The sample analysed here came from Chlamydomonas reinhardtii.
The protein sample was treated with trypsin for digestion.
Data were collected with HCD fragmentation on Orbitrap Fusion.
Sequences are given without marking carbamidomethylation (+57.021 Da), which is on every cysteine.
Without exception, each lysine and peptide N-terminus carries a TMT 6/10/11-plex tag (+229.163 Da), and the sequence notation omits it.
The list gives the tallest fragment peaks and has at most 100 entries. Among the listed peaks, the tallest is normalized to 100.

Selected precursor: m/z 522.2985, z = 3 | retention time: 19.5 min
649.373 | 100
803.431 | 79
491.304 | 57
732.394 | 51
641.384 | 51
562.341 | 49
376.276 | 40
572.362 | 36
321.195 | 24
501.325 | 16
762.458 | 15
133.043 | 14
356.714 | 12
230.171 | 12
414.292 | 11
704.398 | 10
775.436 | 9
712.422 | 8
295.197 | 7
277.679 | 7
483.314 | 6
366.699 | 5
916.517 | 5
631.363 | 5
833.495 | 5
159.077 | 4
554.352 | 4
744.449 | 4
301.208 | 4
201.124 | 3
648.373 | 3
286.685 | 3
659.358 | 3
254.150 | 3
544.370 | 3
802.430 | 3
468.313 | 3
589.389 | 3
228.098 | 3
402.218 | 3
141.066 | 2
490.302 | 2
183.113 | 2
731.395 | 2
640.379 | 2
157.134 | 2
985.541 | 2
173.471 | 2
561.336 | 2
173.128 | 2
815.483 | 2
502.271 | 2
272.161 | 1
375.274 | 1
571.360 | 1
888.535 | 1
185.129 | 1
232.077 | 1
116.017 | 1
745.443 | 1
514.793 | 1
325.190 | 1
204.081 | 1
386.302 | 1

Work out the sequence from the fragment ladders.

Precursor m/z = 522.2985, charge = 3+, neutral mass = 1563.874 Da.

y ions in order from the C-terminus, measured from water plus a proton (19.018):
y1 376.276: +357.258 = K(+229.16)
y2 491.304: +115.028 = D
y3 562.341: +71.037 = A
y4 649.373: +87.032 = S
y5 762.458: +113.085 = L/I
y6 833.495: +71.037 = A
From the last y ion to the whole peptide (MH+): 731.39 = an open gap

b-ion series, N-terminus onward, starting at 1.007 (a proton):
b1 301.208: +300.201 = A with the terminal +229.16
b2 414.292: +113.084 = L/I
b3 501.325: +87.033 = S
b4 572.362: +71.037 = A
b5 732.394: +160.032 = C(+57.02)
b6 803.431: +71.037 = A
b7 916.517: +113.086 = L/I

The matching sequence is AISACALSADK, which has a calculated mass of 1563.870 Da. The mass differences alone cannot distinguish L from I.

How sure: 99%
Matched peaks:
376.276,y1+
491.304,y2+
562.341,y3+
649.373,y4+
325.190,y4++
762.458,y5+
833.495,y6+
301.208,b1+
414.292,b2+
501.325,b3+
572.362,b4+
732.394,b5+
803.431,b6+
916.517,b7+
631.363,y4-H2O+
744.449,y5-H2O+
815.483,y6-H2O+
483.314,b3-H2O+
554.352,b4-H2O+
985.541,b8-H2O+
386.302,a2+
544.370,a4+
704.398,a5+
775.436,a6+
141.066,int SA-H2O
157.134,int AL-CO
159.077,int SA
173.128,int IS-CO
183.113,int IS-H2O
185.129,int AL
201.124,int IS
204.081,int AC-CO
232.077,int AC
254.150,int ISA-H2O
272.161,int ISA
133.043,imm(C(cam))
230.171,intact tag